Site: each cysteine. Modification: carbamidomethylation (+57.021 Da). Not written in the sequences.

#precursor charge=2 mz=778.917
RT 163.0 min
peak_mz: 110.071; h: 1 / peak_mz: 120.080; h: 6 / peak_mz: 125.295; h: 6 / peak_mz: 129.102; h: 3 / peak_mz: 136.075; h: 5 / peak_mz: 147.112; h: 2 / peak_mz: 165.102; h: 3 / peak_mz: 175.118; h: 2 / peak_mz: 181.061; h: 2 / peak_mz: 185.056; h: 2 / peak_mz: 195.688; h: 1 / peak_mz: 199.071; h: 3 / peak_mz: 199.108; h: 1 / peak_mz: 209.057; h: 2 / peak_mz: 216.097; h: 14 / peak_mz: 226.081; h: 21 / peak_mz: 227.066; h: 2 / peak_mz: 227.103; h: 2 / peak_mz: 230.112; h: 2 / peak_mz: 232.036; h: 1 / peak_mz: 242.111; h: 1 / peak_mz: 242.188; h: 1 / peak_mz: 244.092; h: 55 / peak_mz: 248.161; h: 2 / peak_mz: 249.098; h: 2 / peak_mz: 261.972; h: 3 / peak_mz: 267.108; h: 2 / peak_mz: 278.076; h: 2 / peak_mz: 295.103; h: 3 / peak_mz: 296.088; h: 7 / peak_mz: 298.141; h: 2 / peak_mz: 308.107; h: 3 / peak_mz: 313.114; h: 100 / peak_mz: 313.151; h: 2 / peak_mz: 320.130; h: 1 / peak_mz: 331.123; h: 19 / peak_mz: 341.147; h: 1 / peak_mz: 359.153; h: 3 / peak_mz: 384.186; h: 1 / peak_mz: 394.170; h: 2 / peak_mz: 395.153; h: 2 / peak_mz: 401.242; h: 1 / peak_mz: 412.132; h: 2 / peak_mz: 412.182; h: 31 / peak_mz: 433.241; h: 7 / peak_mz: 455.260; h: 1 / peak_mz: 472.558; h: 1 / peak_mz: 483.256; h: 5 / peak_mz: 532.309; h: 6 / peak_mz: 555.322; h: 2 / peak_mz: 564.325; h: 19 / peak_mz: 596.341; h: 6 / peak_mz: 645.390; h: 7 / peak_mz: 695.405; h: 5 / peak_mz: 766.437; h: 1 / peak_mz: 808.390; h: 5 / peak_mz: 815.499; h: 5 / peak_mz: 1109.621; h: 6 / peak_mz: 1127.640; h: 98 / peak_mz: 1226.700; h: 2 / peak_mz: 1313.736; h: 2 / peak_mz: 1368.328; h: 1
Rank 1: NESVPGSAGILVANTK
Confidence: 99%
Modifications: none
Molecular formula: C66H113N19O24
Calculated mass: 1555.8206 Da
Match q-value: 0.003
Observed mass: 1555.819 Da
Interpreted peaks: 129.10 (y1-H2O), 147.11 (y1), 216.10 (a2), 226.08 (b2-H2O), 227.07 (b2-NH3), 242.11 (int(PGS)), 244.09 (b2), 248.16 (y2), 313.11 (b3-H2O), 313.15 (int(PGSA)), 331.12 (b3), 412.18 (b4-H2O), 433.24 (y4), 483.26 (int(PGSAGI)), 532.31 (y5), 555.32 (y12-H2O++), 564.33 (y12++), 645.39 (y6), 815.50 (y8), 1109.62 (y12-H2O), 1127.64 (y12), 1226.70 (y13), 1313.74 (y14)

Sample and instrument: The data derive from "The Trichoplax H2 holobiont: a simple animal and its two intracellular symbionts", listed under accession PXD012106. Sample: Trichoplax sp. H2. Conditions of this sample: material: whole animals. Enzymatic digestion was performed using trypsin. MS2 spectra: HCD, acquired on Q Exactive.